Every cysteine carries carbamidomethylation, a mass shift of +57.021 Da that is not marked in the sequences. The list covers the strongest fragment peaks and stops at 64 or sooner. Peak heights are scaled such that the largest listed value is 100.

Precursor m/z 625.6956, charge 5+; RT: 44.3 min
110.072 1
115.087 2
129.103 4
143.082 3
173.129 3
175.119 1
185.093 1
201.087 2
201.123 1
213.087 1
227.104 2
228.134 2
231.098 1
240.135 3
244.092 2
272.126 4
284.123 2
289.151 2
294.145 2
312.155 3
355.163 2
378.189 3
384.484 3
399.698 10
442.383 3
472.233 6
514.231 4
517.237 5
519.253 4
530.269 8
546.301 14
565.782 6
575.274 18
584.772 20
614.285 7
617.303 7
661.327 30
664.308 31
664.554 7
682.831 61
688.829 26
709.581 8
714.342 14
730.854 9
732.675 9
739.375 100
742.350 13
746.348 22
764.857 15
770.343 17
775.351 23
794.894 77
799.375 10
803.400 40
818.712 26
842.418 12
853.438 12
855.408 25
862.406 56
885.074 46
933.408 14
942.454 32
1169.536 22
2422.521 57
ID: AAETVAEKEGEQSAPKNESPESGHDATAQR - 90%
Modifications: none
Precursor error: +2.4 ppm
Matched intensity: 29%
Bonds covered: 12 of 29
Precursor neutral mass: 3123.442 Da
Residues whose order the peaks leave open: T4-V5, A6-E9, G10-A14, P15-S19, P20-E21, A26-Q29
Labelled peaks: 175.12 -> y1; 546.30 -> y5; 661.33 -> y6; 399.70 -> y7++; 855.41 -> y8; 942.45 -> y9; 584.77 -> y11++; 862.41 -> y16++; 575.27 -> y16+++; 732.68 -> y21+++; 885.07 -> y25+++; 143.08 -> b2; 272.13 -> b3; 472.23 -> b5; 355.16 -> b4-H2O; 115.09 -> a2; 110.07 -> immonium H

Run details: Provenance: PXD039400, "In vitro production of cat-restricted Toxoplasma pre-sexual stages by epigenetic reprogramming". Species listed for the study: Homo sapiens and Toxoplasma gondii RH. Sample conditions: strain: RH AP2XII-1 mAID / AP2XI-2 mAID; material: infected human foreskin fibroblast cells; genotype: AP2XII-1 and AP2XI-2 conditional double knockdown (auxin-inducible degron); treatment: indole-3-acetic acid (AP2 depletion); time: 48 h; medium: DMEM with 10% fetal bovine serum. Proteins were subjected to digestion with trypsin. Run on Q Exactive HF.